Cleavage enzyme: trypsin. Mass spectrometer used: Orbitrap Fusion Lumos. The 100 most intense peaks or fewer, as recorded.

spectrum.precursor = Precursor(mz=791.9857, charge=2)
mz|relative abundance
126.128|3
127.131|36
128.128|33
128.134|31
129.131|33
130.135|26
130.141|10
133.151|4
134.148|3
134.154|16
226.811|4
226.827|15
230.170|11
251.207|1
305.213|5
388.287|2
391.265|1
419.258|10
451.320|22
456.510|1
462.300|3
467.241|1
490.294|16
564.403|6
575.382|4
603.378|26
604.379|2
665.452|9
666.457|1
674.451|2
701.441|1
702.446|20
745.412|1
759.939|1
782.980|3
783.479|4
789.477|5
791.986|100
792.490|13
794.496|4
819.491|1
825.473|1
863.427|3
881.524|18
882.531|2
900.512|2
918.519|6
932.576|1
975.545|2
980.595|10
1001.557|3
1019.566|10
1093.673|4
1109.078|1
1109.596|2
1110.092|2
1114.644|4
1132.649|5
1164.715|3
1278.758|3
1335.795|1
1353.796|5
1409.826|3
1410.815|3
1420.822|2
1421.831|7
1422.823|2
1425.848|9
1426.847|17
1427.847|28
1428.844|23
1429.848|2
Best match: (+304.21)-NALVSETIK(+304.21)
Probability: 99%
Mods: a TMTpro tag on the N-terminus and a TMTpro tag on K9 | Elemental formula: C58[13C]14H125N13[15N]4O21 | Theoretical neutral mass: 1581.9587 Da | Precursor error: -1.2 ppm | Bond coverage: 8 of 8
Identified fragments: 126.128 tag reporter, 127.131 tag reporter, 128.128 tag reporter, 128.134 tag reporter, 129.131 tag reporter, 130.135 tag reporter, 130.141 tag reporter, 133.151 tag reporter, 134.148 tag reporter, 134.154 tag reporter, 305.213 whole tag, 391.265 a(1), 419.258 b(1), 451.320 y(1), 462.300 a(2), 490.294 b(2), 564.403 y(2), 575.382 a(3), 603.378 b(3), 604.379 b(3) isotope, 665.452 y(3), 666.457 y(3) isotope, 674.451 a(4), 702.446 b(4), 782.980 p-H2O²⁺, 783.479 p-NH3²⁺, 789.477 b(5), 791.986 p²⁺, 792.490 p²⁺ isotope, 794.496 y(4), 881.524 y(5), 882.531 y(5) isotope, 900.512 b(6)-H2O, 918.519 b(6), 980.595 y(6), 1001.557 b(7)-H2O, 1019.566 b(7), 1093.673 y(7), 1114.644 b(8)-H2O, 1132.649 b(8), 1164.715 y(8)